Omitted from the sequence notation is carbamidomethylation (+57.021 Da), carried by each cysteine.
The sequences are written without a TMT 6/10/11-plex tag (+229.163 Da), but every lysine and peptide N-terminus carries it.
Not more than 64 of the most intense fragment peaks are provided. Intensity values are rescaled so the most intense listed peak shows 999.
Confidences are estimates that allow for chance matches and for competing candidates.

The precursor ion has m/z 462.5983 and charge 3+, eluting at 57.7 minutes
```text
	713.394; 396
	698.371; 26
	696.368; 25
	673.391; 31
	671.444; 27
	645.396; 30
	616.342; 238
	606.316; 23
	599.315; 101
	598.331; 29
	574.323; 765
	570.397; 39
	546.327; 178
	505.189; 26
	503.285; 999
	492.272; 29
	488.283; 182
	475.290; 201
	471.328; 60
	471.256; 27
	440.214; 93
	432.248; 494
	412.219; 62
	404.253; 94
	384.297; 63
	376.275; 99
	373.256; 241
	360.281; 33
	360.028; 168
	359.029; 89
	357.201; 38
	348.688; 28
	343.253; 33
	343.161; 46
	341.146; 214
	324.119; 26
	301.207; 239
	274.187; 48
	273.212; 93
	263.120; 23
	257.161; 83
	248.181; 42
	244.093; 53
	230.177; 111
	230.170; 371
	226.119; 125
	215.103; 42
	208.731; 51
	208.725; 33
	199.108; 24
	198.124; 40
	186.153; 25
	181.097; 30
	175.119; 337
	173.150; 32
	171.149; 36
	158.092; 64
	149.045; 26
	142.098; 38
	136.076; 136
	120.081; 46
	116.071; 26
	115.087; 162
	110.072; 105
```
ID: AMAAVPQDVVR - confident, 99%
Chemical formula: C57[13C]4H105N16[15N]O17S; Monoisotopic mass: 1384.7700 Da; Precursor error: +2.2 ppm; Source protein: BOS complex subunit NCLN (NCLN, Q969V3); Observed mass: 1384.773 Da; Order taken from the database: none
Matched peaks: 175.12 y1; 274.19 y2; 373.26 y3; 488.28 y4; 616.34 y5; 713.39 y6; 357.20 y6++; 301.21 b1; 432.25 b2; 503.29 b3; 574.32 b4; 673.39 b5; 158.09 y1-NH3; 257.16 y2-NH3; 471.26 y4-NH3; 598.33 y5-H2O; 599.32 y5-NH3; 696.37 y6-NH3; 348.69 y6-NH3++; 273.21 a1; 404.25 a2; 475.29 a3; 546.33 a4; 645.40 a5; 198.12 int(PQ-CO); 215.10 int(DV); 226.12 int(PQ); 244.09 int(QD); 341.15 int(PQD); 343.16 int(QDV); 440.21 int(VPQD); 230.17 tag ion

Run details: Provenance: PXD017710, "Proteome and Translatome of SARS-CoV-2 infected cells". Biological source: Homo sapiens. Sample conditions: run type: fraction series; material: cells; fraction: 4. Proteolytic enzyme: trypsin. Which instrument and fragmentation? Q Exactive HF and HCD.